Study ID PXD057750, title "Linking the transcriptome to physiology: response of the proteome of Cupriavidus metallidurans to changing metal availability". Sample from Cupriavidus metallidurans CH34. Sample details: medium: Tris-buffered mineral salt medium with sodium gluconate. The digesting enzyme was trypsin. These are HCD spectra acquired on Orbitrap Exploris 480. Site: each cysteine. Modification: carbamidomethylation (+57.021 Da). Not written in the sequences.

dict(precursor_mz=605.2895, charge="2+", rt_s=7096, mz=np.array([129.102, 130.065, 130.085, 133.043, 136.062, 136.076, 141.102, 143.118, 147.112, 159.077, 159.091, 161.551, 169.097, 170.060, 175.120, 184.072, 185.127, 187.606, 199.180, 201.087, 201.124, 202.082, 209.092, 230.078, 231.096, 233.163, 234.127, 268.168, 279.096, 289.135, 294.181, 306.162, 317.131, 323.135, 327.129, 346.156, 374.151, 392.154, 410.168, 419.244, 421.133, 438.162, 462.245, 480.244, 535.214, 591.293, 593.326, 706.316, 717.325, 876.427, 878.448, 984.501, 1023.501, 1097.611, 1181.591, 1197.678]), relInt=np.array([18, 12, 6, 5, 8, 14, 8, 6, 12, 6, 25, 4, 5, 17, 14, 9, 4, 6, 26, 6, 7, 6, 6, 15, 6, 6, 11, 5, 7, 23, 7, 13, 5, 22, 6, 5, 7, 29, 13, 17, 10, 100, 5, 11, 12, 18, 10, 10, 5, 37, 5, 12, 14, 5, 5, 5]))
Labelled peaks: 159.09 is immonium W, 175.12 is y1, 289.14 is y2-NH3, 306.16 is y2, 419.24 is y3, 591.29 is y5, 706.32 is y6, 876.43 is y8, 1023.50 is y9
Call: WFGLDGDLMR, 99%
Modifications: none
Calculated monoisotopic mass: 1208.5648 Da
Precursor mass error: -0.3 ppm
Backbone bonds with an ion: 7 of 9
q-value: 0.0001
Protein's organism: Cupriavidus metallidurans